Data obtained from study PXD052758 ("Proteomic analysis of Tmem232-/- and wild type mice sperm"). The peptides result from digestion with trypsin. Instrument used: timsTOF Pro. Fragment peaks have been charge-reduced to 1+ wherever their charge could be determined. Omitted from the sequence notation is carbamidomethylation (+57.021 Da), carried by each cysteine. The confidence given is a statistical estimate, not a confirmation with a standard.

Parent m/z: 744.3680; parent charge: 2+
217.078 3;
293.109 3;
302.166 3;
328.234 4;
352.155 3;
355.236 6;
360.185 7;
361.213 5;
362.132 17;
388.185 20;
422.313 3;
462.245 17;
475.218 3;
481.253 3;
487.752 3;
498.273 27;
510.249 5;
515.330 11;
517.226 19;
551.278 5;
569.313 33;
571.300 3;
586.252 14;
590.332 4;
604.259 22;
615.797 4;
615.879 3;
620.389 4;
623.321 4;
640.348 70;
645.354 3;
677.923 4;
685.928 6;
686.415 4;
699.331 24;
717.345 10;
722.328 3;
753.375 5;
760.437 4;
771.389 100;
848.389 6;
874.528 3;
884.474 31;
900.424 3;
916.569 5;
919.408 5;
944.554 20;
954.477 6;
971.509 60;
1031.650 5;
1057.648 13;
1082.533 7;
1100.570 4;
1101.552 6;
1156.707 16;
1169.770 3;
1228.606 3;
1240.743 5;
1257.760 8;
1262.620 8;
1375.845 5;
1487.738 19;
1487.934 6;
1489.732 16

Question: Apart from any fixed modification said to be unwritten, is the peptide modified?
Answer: Yes, as follows: cyclisation to pyroglutamate on the N-terminus.

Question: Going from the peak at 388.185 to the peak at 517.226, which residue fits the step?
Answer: The difference is 129.041, which corresponds to glutamate (E), residue mass 129.043.

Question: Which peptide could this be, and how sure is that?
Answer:
1. (pyro)-QLYESLMAAHVSR | 0.99

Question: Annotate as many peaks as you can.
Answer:
- y7+, 771.389
- y6+, 640.348
- y9+, 971.509
- y5+, 569.313
- y8+, 884.474
- y4+, 498.273
- b6-H2O+, 699.331
- b5+, 604.259
- b3+, 388.185
- b4+, 517.226
- b5-H2O+, 586.252
- b6+, 717.345
- y10-H2O+, 1082.533
- a3+, 360.185
- y9-NH3+, 954.477
- b7+, 848.389
- y7-H2O+, 753.375
- y3+, 361.213
- b8+, 919.408
- y10+, 1100.570
- y6-NH3+, 623.321
- y4-NH3+, 481.253

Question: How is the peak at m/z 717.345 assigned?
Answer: The ion b6+ gives the peak at m/z 717.345; it corresponds to the first 6 residues (QLYESL), charge 1+.

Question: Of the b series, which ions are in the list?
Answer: b3, b4, b5, b6, b7 and b8.